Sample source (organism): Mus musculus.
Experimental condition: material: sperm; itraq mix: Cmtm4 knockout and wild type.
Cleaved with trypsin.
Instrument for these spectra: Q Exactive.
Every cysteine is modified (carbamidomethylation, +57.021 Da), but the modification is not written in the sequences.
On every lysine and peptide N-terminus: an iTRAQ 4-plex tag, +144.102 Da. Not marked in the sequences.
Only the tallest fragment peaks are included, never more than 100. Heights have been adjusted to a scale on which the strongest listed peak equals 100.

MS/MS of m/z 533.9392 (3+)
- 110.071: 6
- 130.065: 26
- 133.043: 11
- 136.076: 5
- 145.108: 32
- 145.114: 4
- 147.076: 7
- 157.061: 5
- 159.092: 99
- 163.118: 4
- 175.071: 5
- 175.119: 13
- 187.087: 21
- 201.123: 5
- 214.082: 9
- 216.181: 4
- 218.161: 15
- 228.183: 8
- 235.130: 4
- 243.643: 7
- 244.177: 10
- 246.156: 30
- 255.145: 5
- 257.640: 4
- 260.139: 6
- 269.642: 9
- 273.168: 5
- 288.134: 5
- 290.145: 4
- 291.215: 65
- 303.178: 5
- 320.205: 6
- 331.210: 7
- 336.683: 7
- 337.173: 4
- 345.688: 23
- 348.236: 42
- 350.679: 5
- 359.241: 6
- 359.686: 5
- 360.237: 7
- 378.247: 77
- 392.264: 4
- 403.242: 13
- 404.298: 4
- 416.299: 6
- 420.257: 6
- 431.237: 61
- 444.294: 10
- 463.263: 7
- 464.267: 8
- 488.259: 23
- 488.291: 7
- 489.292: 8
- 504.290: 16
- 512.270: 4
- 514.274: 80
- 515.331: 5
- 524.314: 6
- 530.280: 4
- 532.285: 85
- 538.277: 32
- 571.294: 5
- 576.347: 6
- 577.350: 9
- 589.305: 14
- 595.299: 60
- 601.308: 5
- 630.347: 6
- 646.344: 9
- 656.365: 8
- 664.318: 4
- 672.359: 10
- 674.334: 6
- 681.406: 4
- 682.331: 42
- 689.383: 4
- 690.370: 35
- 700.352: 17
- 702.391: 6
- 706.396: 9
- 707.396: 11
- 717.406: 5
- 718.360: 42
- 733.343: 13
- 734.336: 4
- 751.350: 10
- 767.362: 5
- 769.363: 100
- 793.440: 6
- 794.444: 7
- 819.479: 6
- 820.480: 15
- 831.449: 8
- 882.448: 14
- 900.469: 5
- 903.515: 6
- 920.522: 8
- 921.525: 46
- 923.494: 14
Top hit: TGQTWISSGCSK, near certain
Elemental formula: C62[13C]6H110N18[15N]2O22S
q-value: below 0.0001
Measured neutral mass: 1598.796 Da
Order taken from the database: none
Marked peaks:
m/z 133.043: C(cam) immonium
m/z 145.108: tag ion
m/z 147.076: internal-SS-CO
m/z 157.061: internal-SS-H2O
m/z 159.092: W immonium
m/z 175.071: internal-SS
m/z 201.123: internal-IS
m/z 218.161: a1
m/z 246.156: b1
m/z 260.139: internal-TW-CO
m/z 269.642: y3^2
m/z 288.134: internal-TW
m/z 291.215: y1
m/z 303.178: b2
m/z 360.237: y2-H2O
m/z 378.247: y2
m/z 403.242: a3
m/z 431.237: b3
m/z 504.290: a4
m/z 514.274: b4-H2O
m/z 532.285: b4
m/z 538.277: y3
m/z 595.299: y4
m/z 664.318: y5-H2O
m/z 682.331: y5
m/z 690.370: a5
m/z 700.352: b5-H2O
m/z 718.360: b5
m/z 751.350: y6-H2O
m/z 769.363: y6
m/z 831.449: b6
m/z 882.448: y7
m/z 900.469: b7-H2O